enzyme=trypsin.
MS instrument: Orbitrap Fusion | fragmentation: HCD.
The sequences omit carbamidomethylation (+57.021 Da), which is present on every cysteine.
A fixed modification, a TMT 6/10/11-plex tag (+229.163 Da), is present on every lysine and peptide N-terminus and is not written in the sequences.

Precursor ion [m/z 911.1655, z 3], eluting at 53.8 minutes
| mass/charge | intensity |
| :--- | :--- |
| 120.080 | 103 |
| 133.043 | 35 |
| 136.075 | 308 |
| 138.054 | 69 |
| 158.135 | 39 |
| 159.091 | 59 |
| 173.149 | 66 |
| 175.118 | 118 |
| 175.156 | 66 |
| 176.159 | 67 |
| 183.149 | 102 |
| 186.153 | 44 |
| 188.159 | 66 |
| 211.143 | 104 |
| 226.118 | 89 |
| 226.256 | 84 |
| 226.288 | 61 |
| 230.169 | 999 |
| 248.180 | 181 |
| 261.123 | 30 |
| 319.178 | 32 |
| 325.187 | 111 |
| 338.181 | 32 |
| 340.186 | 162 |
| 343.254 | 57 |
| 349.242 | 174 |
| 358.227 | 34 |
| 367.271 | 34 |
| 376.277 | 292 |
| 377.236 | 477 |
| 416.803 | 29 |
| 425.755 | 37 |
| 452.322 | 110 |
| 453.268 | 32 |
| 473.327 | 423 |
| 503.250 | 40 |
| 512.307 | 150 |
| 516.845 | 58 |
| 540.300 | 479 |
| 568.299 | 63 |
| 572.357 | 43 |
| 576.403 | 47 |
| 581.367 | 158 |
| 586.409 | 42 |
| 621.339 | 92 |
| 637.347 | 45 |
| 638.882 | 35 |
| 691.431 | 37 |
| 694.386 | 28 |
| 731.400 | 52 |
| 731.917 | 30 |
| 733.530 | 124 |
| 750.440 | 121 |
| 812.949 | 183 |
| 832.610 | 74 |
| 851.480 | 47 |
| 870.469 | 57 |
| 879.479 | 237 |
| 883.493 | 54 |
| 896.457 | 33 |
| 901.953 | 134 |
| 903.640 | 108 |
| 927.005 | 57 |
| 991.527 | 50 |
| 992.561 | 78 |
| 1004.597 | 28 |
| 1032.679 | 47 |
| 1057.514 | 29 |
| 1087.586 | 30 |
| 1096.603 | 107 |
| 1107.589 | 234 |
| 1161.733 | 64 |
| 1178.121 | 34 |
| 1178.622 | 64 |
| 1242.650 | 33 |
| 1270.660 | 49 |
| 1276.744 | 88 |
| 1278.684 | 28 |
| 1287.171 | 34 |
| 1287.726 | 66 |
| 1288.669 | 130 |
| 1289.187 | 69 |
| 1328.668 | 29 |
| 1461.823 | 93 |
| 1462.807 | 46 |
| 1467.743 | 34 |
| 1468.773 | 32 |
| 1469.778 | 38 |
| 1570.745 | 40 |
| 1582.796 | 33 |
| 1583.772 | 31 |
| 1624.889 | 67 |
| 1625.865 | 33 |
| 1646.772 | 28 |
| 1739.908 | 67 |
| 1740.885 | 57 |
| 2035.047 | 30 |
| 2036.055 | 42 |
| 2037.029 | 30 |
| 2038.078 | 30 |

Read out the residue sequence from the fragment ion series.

The precursor, m/z 911.1655 with charge state 3+, has neutral mass 2730.475 Da.

y ions read from the C-terminal end; the starting point is water plus a proton (19.018):
y1 376.277: +357.259 = K(+229.16)
y2 733.530: +357.253 = K(+229.16)
y3 832.610: +99.080 = V
y4 903.640: +71.030 = A
y5 1032.679: +129.039 = E
y6 1161.733: +129.054 = E
y7 1276.744: +115.011 = D
y9 1461.823: +185.079 = a mass that would fit A + N, or G + Q
y10 1624.889: +163.066 = Y
y11 1739.908: +115.019 = D
The gap from the last y ion to the whole peptide (MH+) is 991.57, which corresponds to a stretch of undetermined residues

Beginning at a proton (1.007), read the b ions from the N-terminus:
b1 377.236: +376.229 = F with the terminal +229.16
b2 540.300: +163.064 = Y
b3 637.347: +97.047 = P
b4 750.440: +113.093 = L/I
b5 879.479: +129.039 = E
b6 992.561: +113.082 = L/I
b7 1107.589: +115.028 = D
b8 1270.660: +163.071 = Y

Result: FYPLELDY[185.079]DEEAVKK, incomplete where a mass is shown. L = Leu or Ile.

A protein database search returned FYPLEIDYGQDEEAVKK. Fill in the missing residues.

Gap 185.079 -> GQ (185.080)
Its calculated mass is 2730.472 Da, and the precursor gives 2730.475.

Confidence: confident
Annotated peaks: 376.28: y1; 733.53: y2; 367.27: y2++; 832.61: y3; 416.80: y3++; 903.64: y4; 452.32: y4++; 1032.68: y5; 516.85: y5++; 1161.73: y6; 581.37: y6++; 1276.74: y7; 638.88: y7++; 1461.82: y9; 1624.89: y10; 812.95: y10++; 1739.91: y11; 870.47: y11++; 927.01: y12++; 991.53: y13++; 1096.60: y15++; 731.40: y15+++; 1178.12: y16++; 377.24: b1; 540.30: b2; 637.35: b3; 750.44: b4; 879.48: b5; 992.56: b6; 1107.59: b7; 1270.66: b8; 1570.75: b11; 1178.62: b16++; 572.36: y6-H2O++; 694.39: y8-NH3++; 1087.59: y15-H2O++; 349.24: a1; 512.31: a2; 851.48: a5; 1242.65: a8; 183.15: internal PL-CO; 211.14: internal PL; 261.12: internal YP; 340.19: internal PLE; 453.27: internal PLEI; 503.25: internal YPLE; 568.30: internal PLEID; 120.08: immonium F; 136.08: immonium Y; 230.17: tag ion